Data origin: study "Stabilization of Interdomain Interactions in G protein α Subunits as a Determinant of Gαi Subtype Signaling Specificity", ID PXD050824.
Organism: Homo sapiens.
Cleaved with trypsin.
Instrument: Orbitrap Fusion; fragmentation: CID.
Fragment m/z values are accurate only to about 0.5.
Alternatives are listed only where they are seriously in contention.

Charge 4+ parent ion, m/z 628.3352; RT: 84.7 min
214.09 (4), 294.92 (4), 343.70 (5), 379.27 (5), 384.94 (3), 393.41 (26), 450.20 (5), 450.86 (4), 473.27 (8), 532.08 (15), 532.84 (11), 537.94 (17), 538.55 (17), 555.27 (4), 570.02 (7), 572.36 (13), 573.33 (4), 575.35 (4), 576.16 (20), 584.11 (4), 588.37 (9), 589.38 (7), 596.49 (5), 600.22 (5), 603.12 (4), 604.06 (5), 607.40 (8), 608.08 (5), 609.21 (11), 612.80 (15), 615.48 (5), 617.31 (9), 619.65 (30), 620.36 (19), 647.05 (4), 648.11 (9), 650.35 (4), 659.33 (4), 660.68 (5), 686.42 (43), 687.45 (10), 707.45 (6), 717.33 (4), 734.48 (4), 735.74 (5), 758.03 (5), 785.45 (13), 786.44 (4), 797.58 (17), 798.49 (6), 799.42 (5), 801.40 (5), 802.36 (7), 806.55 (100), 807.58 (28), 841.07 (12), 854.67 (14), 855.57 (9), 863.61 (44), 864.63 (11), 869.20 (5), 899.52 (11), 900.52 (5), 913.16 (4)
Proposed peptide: [+229.1629]-GSVVNVNPTNTRPQSDTPEIR
Confidence: near certain
Modifications: a TMT 6/10/11-plex tag on the N-terminus | Molecular formula: C102[13C]4H177N32[15N]O37 | Calculated monoisotopic mass: 2509.3088 Da | Mass error: +1.2 ppm | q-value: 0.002 | Source protein: Mitogen-activated protein kinase kinase kinase kinase 4 (MAP4K4, O95819) | Residues: 899-919 | Taxon: Homo sapiens | Neutral mass: 2509.312 Da
Marked peaks:
b6++ 393.41
y14+++ 537.94
b4+ 572.36
b4+ 13C 573.33
y15+++ 576.16
y16+++ 609.21
y5+ 615.48
b11-H2O++ 648.11
y11++ 650.35
b5+ 686.42
b5+ 13C 687.45
y13++ 758.03
b6+ 785.45
b6+ 13C 786.44
y14-H2O++ 797.58
y14++ 806.55
y15-H2O++ 854.67
y15++ 863.61
b7+ 899.52
b7+ 13C 900.52
y16++ 913.16